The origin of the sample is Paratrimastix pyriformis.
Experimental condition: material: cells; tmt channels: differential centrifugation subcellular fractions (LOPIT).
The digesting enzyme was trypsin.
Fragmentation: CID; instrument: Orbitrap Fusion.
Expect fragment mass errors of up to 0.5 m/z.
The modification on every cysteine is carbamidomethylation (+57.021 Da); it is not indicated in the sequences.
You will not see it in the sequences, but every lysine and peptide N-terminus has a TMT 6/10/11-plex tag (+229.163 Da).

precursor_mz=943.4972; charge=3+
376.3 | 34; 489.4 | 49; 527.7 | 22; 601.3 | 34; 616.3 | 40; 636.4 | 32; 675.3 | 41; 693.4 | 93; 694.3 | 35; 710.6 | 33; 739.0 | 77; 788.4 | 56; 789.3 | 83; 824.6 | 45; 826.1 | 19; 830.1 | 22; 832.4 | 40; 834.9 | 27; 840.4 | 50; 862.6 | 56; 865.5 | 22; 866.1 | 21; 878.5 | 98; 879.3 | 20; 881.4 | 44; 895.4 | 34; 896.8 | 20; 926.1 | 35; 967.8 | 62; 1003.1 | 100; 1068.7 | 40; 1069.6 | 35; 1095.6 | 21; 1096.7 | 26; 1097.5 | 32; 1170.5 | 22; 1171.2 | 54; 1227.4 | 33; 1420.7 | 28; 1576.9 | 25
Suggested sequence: GDDVPAAQAFFAGVSAQ(+0.98)AAMGFLK 0.75 / GDDVPAAQ(+0.98)AFFAGVSAQAAMGFLK 0.05
The doubt is over which residue is modified.
Precursor neutral mass: 2827.470 Da
Peak identities under the best match: 376.3: y(1), 489.4: y(2), 636.4: y(3), 693.4: y(4), 824.6: y(5), 895.4: y(6), 1095.6: y(8), 616.3: b(4), 527.7: b(9)^2+, 710.6: b(12)^2+, 739.0: b(13)^2+, 788.4: b(14)^2+, 832.4: b(15)^2+, 967.8: b(18)^2+, 1003.1: b(19)^2+, 1068.7: b(20)^2+, 1097.5: b(21)^2+, 1170.5: b(22)^2+, 1227.4: b(23)^2+, 694.3: y(4) 13C